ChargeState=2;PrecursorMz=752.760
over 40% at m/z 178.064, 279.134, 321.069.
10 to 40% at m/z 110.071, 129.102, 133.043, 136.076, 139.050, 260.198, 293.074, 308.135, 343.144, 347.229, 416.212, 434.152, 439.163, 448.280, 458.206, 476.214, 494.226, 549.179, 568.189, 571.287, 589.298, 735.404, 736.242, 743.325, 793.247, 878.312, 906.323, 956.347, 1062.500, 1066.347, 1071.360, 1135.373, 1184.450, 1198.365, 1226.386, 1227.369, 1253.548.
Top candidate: C(cam)C(cam)LDGYHC(cam)C(cam)PY
Match probability: 99%
Calculated mass: 1503.5040 Da; Cleavages seen: 6 of 10; Measured neutral mass: 1503.505 Da; Specificity: one end was not made by the enzyme; Stretches of unproven order: G5-H7, P10-Y11
Identified fragments:
110.071 H immonium
133.043 a1
136.076 Y immonium
279.134 y2
293.074 a2
321.069 b2
434.152 b3
439.163 y3
549.179 b4
906.323 b7
956.347 y7
1066.347 b8
1071.360 y8
1184.450 y9
1226.386 b9

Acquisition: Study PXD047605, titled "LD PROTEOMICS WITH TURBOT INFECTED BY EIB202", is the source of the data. The sample was sourced from Scophthalmus maximus. Conditions of this sample: material: liver lipid droplets; time: 48 hours post-injection; treatment: PBS injection (control). Protein cleavage by trypsin. The mass spectrometer used was Q Exactive HF, with HCD as the fragmentation method.